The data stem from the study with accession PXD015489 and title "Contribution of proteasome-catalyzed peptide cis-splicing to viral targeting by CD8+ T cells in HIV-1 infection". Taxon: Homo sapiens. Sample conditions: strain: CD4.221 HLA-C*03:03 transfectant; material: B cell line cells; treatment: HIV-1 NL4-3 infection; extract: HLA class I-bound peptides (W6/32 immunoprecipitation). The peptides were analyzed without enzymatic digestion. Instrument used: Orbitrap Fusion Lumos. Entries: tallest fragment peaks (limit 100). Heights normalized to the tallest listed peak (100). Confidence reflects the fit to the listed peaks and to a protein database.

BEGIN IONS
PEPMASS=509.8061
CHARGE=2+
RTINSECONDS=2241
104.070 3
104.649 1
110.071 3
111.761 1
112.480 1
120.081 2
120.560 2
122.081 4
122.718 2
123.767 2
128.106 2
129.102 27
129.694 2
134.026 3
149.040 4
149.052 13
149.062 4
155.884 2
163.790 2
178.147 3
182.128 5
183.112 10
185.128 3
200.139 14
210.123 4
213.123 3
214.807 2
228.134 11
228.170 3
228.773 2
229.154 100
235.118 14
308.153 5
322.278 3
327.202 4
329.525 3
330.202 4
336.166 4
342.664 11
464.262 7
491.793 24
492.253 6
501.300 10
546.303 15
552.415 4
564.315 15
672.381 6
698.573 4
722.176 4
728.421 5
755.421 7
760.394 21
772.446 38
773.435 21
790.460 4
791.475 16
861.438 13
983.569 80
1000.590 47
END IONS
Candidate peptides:
  QVVKPHTPL, 0.98
Calculated mass: 1017.5971 Da | Error: +0.5 ppm | Explained intensity: 44% | Backbone bonds with an ion: 5 of 8 | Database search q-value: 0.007 | Protein match: Alpha-ketoglutarate dehydrogenase component 4 (KGD4, P82909) | Taxon: Homo sapiens | Stretches of unproven order: Q1-V2, P5-H6, P8-L9
What each peak is: 229.15 y2 | 330.20 y3 | 564.32 y5 | 791.48 y7 | 228.13 b2 | 327.20 b3 | 790.46 b7 | 546.30 y5-H2O | 210.12 b2-H2O | 672.38 b6-NH3 | 772.45 b7-H2O | 773.44 b7-NH3 | 200.14 a2 | 228.17 int(VK) | 235.12 int(PH) | 336.17 int(PHT) | 464.26 int(KPHT) | 110.07 immonium H